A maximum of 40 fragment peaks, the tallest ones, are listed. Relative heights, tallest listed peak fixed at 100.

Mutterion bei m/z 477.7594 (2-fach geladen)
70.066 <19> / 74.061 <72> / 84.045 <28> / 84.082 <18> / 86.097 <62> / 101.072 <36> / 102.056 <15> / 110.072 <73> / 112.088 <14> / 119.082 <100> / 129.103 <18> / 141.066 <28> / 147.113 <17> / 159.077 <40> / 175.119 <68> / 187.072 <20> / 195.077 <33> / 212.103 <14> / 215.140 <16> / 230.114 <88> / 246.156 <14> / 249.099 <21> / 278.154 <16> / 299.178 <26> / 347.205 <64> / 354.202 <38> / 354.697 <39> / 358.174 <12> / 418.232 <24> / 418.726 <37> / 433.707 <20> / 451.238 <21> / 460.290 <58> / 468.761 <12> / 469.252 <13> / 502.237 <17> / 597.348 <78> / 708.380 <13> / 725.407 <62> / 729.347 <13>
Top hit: TQQHITAR
Probability: 99%
Chemical formula: C39H67N15O13
Calculated mass: 953.5043 Da
Precursor mass error: -0.0 ppm
Cleavages seen: 6 of 7
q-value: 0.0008
Source protein: Cathepsin G (CTSG, P08311)
Organism: Homo sapiens
Cleavage: one end was not made by the enzyme
Annotated peaks: 230.114 -> b2, 597.348 -> y5, 110.072 -> imm H, 74.061 -> a1, 175.119 -> y1, 347.205 -> y3, 725.407 -> y6, 86.097 -> imm L/I, 460.290 -> y4, 354.697 -> y6-17^2, 354.202 -> y6-18^2, 418.726 -> y7-17^2, 101.072 -> imm Q, 84.045 -> imm Q-17, 299.178 -> y5^2, 418.232 -> y7-18^2, 215.140 -> int(IT), 212.103 -> b2-18, 246.156 -> y2, 112.088 -> imm R-17, 708.380 -> y6-17, 469.252 -> parent-17^2, 358.174 -> b3

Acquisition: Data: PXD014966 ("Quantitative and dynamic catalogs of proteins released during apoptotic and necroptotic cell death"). Organism(s): Homo sapiens. Recorded for this sample: time: 3 h; method: label-free. Protease used: trypsin. Fragmentation: HCD.